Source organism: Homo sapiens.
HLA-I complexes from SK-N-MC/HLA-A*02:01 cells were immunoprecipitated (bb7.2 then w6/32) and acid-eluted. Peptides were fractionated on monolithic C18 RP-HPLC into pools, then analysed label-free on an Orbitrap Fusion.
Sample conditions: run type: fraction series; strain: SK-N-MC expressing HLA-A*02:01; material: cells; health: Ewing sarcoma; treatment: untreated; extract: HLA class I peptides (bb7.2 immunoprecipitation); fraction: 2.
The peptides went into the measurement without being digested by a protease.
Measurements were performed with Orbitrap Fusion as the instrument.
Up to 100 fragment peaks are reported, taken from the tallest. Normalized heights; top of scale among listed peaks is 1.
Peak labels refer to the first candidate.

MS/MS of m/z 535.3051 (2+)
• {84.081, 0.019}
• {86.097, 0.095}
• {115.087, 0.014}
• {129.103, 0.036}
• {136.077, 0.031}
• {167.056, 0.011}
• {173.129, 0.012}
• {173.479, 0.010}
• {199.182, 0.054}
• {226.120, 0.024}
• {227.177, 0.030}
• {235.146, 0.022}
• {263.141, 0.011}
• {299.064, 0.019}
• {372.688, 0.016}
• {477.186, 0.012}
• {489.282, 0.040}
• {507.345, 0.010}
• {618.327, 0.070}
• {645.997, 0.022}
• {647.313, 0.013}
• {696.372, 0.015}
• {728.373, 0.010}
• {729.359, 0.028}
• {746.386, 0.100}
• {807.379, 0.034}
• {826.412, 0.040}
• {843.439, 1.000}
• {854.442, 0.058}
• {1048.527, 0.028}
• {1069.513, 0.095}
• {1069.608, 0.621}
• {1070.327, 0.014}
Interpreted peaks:
86.097	L/I immonium
199.182	a2
226.120	int. PQ
227.177	b2
489.282	y4
618.327	y5
728.373	y6-H2O
729.359	y6-NH3
746.386	y6
826.412	y7-NH3
843.439	y7
1069.608	precursor
Sequence: LLPQENRLS [65%]; else LLPQEQRSV [25%]
The evidence is split between these peptides.
Observed mass: 1068.596 Da